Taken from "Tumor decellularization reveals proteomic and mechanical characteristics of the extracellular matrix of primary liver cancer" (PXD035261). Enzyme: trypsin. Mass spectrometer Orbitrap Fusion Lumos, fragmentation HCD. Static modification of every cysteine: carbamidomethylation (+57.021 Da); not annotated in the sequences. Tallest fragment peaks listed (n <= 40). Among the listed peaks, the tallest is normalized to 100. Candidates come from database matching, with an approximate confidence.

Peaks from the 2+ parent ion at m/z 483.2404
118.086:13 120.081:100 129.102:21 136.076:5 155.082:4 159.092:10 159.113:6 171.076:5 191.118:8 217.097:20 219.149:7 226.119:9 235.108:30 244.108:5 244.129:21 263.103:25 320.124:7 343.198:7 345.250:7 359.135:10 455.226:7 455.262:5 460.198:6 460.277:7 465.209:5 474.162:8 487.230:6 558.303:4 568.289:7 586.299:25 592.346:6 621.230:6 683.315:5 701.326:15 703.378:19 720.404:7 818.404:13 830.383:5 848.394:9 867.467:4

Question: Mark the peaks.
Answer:
118.086: y1
345.250: y3
460.277: y4
703.378: y6
818.404: y7
263.103: b2
320.124: b3
621.230: b5
848.394: b7
830.383: b7-H2O
235.108: a2
244.108: internal GW
244.129: internal DK
343.198: internal DKV
359.135: internal DGW
474.162: internal DGWD
487.230: internal GWDK
120.081: F immonium
159.092: W immonium

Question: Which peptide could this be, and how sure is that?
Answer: FDGWDKVV
Confidence: 99%

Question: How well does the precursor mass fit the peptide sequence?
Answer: By calculation the m/z is 483.2400, which means an error of +0.8 ppm.

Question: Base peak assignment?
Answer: m/z 120.081 is F immonium: the immonium ion of phenylalanine.

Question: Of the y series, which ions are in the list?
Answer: y1, y3, y4, y6 and y7.

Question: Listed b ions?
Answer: b2, b3, b5 and b7.